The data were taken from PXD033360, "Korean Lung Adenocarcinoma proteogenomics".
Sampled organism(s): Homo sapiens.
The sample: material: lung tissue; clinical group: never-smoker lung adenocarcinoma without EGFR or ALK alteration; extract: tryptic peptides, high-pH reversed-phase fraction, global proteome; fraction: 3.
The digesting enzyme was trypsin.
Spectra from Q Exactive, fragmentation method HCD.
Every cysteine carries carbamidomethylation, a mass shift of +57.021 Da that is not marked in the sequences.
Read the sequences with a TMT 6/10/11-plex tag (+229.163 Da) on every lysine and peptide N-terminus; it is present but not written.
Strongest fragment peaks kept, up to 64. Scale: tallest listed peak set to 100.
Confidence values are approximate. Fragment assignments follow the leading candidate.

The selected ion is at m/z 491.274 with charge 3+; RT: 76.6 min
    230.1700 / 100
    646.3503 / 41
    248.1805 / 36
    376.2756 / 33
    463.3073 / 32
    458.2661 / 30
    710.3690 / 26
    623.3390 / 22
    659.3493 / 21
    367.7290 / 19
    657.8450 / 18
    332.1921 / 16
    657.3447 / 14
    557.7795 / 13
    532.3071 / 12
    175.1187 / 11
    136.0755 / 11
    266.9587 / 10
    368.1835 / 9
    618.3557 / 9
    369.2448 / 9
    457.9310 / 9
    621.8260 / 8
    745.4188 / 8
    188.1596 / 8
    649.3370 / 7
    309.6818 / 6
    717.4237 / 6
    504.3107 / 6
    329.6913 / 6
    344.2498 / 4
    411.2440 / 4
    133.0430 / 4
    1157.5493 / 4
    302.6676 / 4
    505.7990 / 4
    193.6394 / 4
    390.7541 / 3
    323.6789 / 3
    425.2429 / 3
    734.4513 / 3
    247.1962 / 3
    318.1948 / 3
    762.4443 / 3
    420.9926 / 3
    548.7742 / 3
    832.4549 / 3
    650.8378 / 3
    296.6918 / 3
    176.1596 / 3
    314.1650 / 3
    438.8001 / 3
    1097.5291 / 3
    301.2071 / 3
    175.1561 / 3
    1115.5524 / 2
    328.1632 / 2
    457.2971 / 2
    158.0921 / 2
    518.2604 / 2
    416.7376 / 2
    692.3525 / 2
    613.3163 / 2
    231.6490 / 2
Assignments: 133.0430: imm C(cam), 136.0755: imm Y, 193.6394: b1++, 230.1700: whole tag, 323.6789: b3-NH3++, 332.1921: b3++, 376.2756: y1, 425.2429: b5++, 463.3073: y2, 532.3071: b2-NH3, 548.7742: b7++, 623.3390: y3, 646.3503: b3-NH3, 710.3690: y4, 734.4513: a4, 745.4188: b4-NH3, 762.4443: b4, 832.4549: b5-NH3
Sequence: RYNVSCSK
Match probability: 99%
PTMs: only the fixed ones
Formula: C57[13C]8H108N16[15N]2O18S
Share of listed intensity explained: 50%
Bond coverage: 6 of 7
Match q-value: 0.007
Observed mass: 1470.800 Da
Order not fixed by the main ion series: Y2-N3